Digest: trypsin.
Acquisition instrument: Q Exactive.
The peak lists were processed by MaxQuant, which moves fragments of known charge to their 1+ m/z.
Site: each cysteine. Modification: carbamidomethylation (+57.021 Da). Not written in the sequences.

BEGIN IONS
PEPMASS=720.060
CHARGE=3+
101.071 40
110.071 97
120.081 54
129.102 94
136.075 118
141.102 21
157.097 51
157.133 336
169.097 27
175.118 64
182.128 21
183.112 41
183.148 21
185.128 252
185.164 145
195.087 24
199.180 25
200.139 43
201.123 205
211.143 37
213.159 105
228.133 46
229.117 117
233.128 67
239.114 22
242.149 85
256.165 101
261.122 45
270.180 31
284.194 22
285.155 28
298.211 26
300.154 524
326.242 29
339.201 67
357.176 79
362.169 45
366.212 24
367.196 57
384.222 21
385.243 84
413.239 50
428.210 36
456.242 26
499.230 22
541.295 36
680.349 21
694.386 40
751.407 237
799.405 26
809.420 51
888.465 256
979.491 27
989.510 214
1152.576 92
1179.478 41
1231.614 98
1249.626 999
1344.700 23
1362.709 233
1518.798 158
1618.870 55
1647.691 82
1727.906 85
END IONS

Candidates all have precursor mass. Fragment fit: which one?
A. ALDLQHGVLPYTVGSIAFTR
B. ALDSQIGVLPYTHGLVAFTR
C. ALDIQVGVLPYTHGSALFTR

The answer is C. Matches (b and y ions) = 7 for A, 3 for B and 13 for C.

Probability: 99%
Marked peaks:
* 101.071 = immonium Q
* 110.071 = immonium H
* 120.081 = immonium F
* 129.102 = internal VG-CO
* 136.075 = immonium Y
* 157.097 = internal VG
* 157.133 = a2+
* 175.118 = y1+
* 183.148 = internal LP-CO
* 185.128 = b2+
* 185.164 = internal VL-CO
* 195.087 = internal HG
* 200.139 = internal QV-CO
* 201.123 = internal LD-CO
* 211.143 = internal LP
* 213.159 = internal VL
* 228.133 = internal QV
* 229.117 = internal LD
* 233.128 = internal PY-CO
* 239.114 = internal TH
* 242.149 = internal IQ
* 256.165 = internal VGV
* 261.122 = internal PY
* 270.180 = internal GVL
* 285.155 = internal QVG
* 300.154 = b3+
* 357.176 = internal DIQ
* 362.169 = internal PYT
* 384.222 = internal QVGV
* 385.243 = a4+
* 413.239 = b4+
* 456.242 = internal DIQV
* 499.230 = internal PYTH
* 541.295 = b5+
* 694.386 = y6+
* 751.407 = y7+
* 888.465 = y8+
* 989.510 = y9+
* 1152.576 = y10+
* 1231.614 = y11-H2O+
* 1249.626 = y11+
* 1344.700 = y12-H2O+
* 1362.709 = y12+
* 1518.798 = y14+
* 1727.906 = y16-H2O+